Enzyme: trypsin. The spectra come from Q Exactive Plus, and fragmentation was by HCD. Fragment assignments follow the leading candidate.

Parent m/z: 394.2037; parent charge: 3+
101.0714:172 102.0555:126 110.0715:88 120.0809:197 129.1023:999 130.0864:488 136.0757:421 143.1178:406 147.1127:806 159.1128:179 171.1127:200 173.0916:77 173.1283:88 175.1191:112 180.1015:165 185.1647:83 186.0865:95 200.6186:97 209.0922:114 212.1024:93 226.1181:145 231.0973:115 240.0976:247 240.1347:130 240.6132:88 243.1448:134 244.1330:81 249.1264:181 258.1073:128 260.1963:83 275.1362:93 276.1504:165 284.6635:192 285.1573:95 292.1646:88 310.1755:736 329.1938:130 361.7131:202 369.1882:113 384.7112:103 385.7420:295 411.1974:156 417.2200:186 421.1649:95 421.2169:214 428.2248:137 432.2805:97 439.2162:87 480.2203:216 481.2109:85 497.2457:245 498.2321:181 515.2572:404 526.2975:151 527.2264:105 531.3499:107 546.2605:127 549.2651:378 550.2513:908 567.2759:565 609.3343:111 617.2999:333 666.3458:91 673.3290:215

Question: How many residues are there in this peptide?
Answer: 10 residues.

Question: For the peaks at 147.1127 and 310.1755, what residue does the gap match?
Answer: Subtraction gives 163.0628, which matches the residue mass of tyrosine (Y) (163.0633).

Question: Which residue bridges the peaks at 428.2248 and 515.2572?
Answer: Observed 87.0324, residue mass 87.0320, matched to serine (S).

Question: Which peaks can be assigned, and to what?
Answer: 147.11 y1 | 310.18 y2 | 439.22 y3 | 567.28 y4 | 666.35 y5 | 243.14 b2 | 428.22 b4 | 515.26 b5 | 129.10 y1-H2O | 130.09 y1-NH3 | 292.16 y2-H2O | 549.27 y4-H2O | 550.25 y4-NH3 | 275.14 y4-H2O(2+) | 226.12 b2-NH3 | 411.20 b4-NH3 | 497.25 b5-H2O | 498.23 b5-NH3 | 249.13 b5-H2O(2+) | 186.09 GQ internal | 240.10 QE-H2O internal | 258.11 QE internal | 101.07 immonium Q | 102.06 immonium E | 136.08 immonium Y

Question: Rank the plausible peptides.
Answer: NKGQSVQEYK, firm

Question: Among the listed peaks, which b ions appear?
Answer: b2, b4 and b5.

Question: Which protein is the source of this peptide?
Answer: Protein disulfide-isomerase (Mp_3g15650, A0AAF6B162), residues 122 to 131 (other genes whose proteins hold it: 2).